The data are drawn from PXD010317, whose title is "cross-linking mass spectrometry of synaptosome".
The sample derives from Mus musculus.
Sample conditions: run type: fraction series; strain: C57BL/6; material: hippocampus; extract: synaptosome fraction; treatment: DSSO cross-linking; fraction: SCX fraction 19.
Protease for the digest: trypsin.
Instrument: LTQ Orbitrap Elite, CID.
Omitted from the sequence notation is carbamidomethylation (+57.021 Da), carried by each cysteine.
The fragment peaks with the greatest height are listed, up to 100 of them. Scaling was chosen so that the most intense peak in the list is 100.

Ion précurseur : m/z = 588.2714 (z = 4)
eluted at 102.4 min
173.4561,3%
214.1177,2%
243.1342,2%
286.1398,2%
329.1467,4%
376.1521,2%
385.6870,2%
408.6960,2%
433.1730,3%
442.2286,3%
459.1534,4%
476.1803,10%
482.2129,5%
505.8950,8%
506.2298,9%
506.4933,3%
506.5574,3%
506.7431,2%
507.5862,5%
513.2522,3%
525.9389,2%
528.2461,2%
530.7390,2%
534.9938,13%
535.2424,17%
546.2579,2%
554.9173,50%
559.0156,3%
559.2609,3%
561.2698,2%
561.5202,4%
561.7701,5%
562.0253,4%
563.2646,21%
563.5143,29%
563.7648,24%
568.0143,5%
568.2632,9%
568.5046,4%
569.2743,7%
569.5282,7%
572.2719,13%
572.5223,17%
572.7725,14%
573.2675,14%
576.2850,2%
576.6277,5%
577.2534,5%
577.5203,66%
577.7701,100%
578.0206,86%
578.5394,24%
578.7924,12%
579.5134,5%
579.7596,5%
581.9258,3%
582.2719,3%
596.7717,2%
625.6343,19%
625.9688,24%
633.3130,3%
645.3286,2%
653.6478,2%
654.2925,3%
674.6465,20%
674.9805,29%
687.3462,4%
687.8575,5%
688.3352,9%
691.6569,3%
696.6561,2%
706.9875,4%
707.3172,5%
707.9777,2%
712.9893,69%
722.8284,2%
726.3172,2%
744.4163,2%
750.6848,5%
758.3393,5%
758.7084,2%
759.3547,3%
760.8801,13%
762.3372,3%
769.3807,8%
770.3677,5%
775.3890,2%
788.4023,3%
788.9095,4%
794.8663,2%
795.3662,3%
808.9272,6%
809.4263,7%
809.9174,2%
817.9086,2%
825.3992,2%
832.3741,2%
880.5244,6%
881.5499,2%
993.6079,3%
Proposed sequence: (carb)-GLDM(ox)LVFAHDHVGHGQSEGER
Chance of being right: 70%
Competing matches: something unlisted, 30%
Precursor neutral mass: 2349.056 Da
Explained peaks: 214.1177 b2, 329.1467 b3, 376.1521 internal LDM(ox), 476.1803 b4, 482.2129 y13³⁺, 505.8950 y14³⁺, 506.2298 y14³⁺ isotope, 513.2522 b9-H2O²⁺, 528.2461 y10²⁺, 534.9938 y19⁴⁺, 535.2424 y19⁴⁺ isotope, 554.9173 y15³⁺, 563.2646 y20⁴⁺, 563.5143 y20⁴⁺ isotope, 563.7648 y20⁴⁺ 2nd isotope, 572.2719 parent-CH4SO⁴⁺, 572.5223 parent-CH4SO⁴⁺ isotope, 572.7725 parent-CH4SO⁴⁺ 2nd isotope, 577.2534 y5, 579.7596 b10²⁺, 596.7717 y11²⁺, 625.6343 y17³⁺, 625.9688 y17³⁺ isotope, 654.2925 y12²⁺, 674.6465 y18³⁺, 674.9805 y18³⁺ isotope, 688.3352 b6, 712.9893 y19³⁺, 722.8284 y13²⁺, 750.6848 y20³⁺, 758.3393 y14²⁺, 762.3372 y7, 794.8663 b14²⁺, 795.3662 b14²⁺ isotope